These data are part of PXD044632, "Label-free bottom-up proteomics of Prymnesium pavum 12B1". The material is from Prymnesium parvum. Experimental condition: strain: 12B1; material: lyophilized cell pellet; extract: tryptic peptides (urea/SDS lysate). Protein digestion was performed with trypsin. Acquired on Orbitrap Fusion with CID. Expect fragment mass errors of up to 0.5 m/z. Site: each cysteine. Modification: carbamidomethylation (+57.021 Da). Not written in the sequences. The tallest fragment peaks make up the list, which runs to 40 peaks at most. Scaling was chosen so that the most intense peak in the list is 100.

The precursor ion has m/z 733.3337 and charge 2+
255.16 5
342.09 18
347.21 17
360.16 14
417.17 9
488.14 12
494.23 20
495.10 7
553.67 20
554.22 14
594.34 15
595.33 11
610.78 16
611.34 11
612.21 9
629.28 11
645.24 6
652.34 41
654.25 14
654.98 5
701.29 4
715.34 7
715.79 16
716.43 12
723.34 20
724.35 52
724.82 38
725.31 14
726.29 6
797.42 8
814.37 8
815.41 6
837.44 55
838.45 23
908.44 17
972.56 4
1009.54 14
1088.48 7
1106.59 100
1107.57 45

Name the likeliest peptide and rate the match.
  SASNPTANAGTFGDR (firm)

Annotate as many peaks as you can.
342.09 b4-H2O, 347.21 y3, 360.16 b4, 494.23 y4, 495.10 y4 M+1, 595.33 y5, 610.78 y12^2, 611.34 b7-H2O, 629.28 b7, 645.24 y13-H2O^2, 652.34 y6, 654.25 y13^2, 715.34 a8, 723.34 y7, 724.35 parent-H2O^2, 797.42 b9-NH3, 814.37 b9, 837.44 y8, 838.45 y8 M+1, 908.44 y9, 972.56 b11, 1009.54 y10, 1088.48 y11-H2O, 1106.59 y11, 1107.57 y11 M+1

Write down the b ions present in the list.
b4, b7, b9 and b11.

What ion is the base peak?
m/z 1106.59 is y11: the last 11 residues (PTANAGTFGDR), charge 1+.

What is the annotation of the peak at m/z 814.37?
m/z 814.37 is due to b9, that is, the first 9 residues (SASNPTANA), charge 1+.